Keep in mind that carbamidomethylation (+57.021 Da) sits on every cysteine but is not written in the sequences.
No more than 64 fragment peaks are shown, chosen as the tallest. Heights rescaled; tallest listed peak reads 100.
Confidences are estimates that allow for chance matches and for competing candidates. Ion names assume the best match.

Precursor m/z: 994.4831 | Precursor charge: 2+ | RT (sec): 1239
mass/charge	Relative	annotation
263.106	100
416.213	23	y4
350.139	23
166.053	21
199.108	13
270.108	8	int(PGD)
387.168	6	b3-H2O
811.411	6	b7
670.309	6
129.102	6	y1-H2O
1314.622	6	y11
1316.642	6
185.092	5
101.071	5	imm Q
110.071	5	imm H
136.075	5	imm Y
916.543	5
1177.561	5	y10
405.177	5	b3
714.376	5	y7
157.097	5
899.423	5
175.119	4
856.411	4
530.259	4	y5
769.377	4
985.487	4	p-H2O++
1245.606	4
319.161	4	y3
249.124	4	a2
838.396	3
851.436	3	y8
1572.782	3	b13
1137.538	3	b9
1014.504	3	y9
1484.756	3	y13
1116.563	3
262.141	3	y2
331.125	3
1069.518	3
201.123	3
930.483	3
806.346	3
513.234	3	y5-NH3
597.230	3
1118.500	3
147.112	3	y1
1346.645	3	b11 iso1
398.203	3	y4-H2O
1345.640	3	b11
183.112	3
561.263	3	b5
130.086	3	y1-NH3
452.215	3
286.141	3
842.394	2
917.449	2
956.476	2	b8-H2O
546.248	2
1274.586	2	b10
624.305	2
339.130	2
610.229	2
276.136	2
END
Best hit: EFQVGIHYYHALNPGDK - near certain
Modified residues: none
Calculated monoisotopic mass: 1986.9588 Da
Precursor mass error: -3.6 ppm
Matched intensity: 36%
Bonds covered: 14 of 16
Protein: DUF2500 domain-containing protein (VC_0140, Q9KVK3)
Measured neutral mass: 1986.952 Da

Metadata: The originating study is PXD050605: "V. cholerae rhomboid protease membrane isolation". The sample comes from Vibrio cholerae O1 biovar El Tor str. N16961. Sample details: strain: N16961; material: membrane fraction; fraction: gel band 10. Digested with trypsin. Mass spectrometer: Orbitrap Fusion Lumos.